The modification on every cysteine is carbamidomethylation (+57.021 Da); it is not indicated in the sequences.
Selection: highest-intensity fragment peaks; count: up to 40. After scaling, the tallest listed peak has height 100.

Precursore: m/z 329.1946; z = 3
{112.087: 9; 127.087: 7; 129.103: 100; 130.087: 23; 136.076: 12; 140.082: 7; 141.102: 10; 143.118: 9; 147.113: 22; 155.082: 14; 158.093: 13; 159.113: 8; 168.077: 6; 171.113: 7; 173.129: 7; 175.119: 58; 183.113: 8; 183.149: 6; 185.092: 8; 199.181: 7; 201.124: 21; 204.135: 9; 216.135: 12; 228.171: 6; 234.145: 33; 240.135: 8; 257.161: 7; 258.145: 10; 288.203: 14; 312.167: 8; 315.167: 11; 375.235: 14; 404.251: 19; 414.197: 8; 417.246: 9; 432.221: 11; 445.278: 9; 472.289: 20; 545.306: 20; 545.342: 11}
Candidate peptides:
- VKAEGPGLSK, probability 90%
PTMs: none
Theoretical neutral mass: 984.5604 Da
Share of listed intensity explained: 40%
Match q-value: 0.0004
Identified fragments: 129.103 [y1-H2O]; 130.087 [y1-NH3]; 141.102 [b3-H2O(2+)]; 147.113 [y1]; 216.135 [y2-H2O]; 228.171 [b2]; 234.145 [y2]; 240.135 [int. GLS-H2O]; 258.145 [int. GLS]; 404.251 [y4]

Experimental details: The sample originates from Mus musculus. The proteins were cleaved with trypsin. MS2 spectra: HCD, acquired on Q Exactive HF.